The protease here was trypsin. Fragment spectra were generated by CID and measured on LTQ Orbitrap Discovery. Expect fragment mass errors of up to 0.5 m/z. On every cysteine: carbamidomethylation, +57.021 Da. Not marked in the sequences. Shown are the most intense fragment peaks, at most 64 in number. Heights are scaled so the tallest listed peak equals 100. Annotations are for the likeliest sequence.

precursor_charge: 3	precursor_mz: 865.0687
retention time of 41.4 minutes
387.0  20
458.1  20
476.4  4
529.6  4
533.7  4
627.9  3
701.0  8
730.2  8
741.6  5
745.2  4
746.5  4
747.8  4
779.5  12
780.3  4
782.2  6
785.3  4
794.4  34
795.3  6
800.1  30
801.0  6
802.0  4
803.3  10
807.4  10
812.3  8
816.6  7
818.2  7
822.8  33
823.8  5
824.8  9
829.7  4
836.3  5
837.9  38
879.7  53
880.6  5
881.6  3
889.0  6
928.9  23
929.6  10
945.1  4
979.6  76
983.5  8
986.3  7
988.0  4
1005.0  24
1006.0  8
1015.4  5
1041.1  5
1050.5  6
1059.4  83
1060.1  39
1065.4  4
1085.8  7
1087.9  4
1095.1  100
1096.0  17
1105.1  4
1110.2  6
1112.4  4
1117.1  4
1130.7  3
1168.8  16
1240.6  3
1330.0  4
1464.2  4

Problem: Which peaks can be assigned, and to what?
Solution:
807.4 → y6
794.4 → y13++
879.7 → y15++
928.9 → y16++
979.6 → y17++
1059.4 → y18++
1095.1 → y19++
1168.8 → y20++
779.5 → y20+++
803.3 → y21+++
836.3 → b8
387.0 → b4-H2O
458.1 → b5-H2O

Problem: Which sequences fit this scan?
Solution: EGAM[Oxidation]ACTVAVEESIANHYNNQIR
Est. probability: 99%